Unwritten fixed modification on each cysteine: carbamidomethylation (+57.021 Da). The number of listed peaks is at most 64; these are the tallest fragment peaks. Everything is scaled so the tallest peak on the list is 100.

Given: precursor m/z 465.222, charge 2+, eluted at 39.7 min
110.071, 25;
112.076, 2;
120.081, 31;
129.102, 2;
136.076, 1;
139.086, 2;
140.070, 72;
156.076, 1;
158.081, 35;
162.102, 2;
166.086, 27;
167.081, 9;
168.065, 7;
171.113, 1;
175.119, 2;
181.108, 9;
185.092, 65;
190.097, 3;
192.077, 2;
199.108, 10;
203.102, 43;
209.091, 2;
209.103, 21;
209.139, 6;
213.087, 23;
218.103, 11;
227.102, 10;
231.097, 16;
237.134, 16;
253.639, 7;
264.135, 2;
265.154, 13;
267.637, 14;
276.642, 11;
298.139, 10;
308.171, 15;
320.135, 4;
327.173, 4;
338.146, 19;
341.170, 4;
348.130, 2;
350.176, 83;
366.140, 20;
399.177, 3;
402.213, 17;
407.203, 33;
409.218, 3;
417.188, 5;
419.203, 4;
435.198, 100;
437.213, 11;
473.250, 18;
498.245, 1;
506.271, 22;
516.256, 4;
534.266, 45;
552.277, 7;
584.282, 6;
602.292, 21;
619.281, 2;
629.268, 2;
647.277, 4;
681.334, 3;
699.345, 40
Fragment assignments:
y1 +F	166.086
y2 +V	265.154
y3 +H	402.213
y4 +A	473.250
y5 +E	602.292
y6 +P	699.345
y6²⁺	350.176
b2 +ET	231.097
y5-H2O	584.282
y6-H2O	681.334
y6-H2O²⁺	341.170
b2-H2O	213.087
b6-H2O	647.277
a2	203.102
int(PEA)	298.139
int(AHV)	308.171
int(EAH-H2O)	320.135
int(EAH)	338.146
int(PEAH)	435.198
int(EAHV)	437.213
int(PEAHV)	534.266
Imm-H	110.071
Imm-F	120.081
Matches:
* ETPEAHVF (prob. 0.99)
PTMs: none
Formula: C42H60N10O14
Calculated monoisotopic mass: 928.4290 Da
Intensity explained: 57%
Bond coverage: 6 of 7
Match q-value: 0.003

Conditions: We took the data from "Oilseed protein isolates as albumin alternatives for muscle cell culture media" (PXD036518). Experimental condition: organism: Brassica napus; material: rapeseed protein isolate; extract: alkaline extraction, acid precipitation, soluble at pH 7.2, ultrafiltration 3 kDa. Digestion: trypsin. Note that the data were acquired on Orbitrap Exploris 480 with HCD fragmentation.